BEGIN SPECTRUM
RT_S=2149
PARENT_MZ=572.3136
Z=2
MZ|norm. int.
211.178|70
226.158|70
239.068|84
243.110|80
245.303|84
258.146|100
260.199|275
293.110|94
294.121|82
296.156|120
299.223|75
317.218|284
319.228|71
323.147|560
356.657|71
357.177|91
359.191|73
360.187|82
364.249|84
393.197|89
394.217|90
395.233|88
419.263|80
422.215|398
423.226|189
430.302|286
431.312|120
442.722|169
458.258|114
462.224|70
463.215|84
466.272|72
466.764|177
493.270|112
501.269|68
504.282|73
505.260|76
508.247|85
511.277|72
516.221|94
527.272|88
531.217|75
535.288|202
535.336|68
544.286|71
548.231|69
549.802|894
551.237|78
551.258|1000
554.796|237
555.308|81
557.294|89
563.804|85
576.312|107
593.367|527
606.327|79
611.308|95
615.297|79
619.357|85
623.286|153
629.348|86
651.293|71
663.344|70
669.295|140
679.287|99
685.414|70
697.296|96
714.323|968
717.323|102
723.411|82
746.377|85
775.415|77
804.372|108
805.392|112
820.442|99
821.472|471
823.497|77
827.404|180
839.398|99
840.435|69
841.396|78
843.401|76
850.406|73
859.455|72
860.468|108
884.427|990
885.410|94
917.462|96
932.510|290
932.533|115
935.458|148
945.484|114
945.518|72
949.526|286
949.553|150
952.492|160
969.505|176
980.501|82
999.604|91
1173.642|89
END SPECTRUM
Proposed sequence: (+57.02)-HQVEYLGLK (65%); else H(+57.02)QVEYLGLK (20%)
Ions assigned for the leading candidate: 260.199: y2, 317.218: y3, 430.302: y4, 593.367: y5, 821.472: y7, 949.526: y8, 323.147: b2, 422.215: b3, 551.258: b4, 714.323: b5, 827.404: b6, 884.427: b7, 442.722: b7^2, 932.510: y8-NH3, 466.272: y8-H2O^2, 466.764: y8-NH3^2, 697.296: b5-NH3, 394.217: a3, 563.804: prec-NH3^2, 357.177: internal QVE

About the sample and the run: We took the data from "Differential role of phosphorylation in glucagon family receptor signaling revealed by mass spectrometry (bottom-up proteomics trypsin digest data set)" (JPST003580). Sample source (organism): Homo sapiens. Recorded for this sample: strain: FreeStyle 293-F; material: cells; treatment: vehicle (DMSO); time: 10 min. The proteins had been digested by trypsin.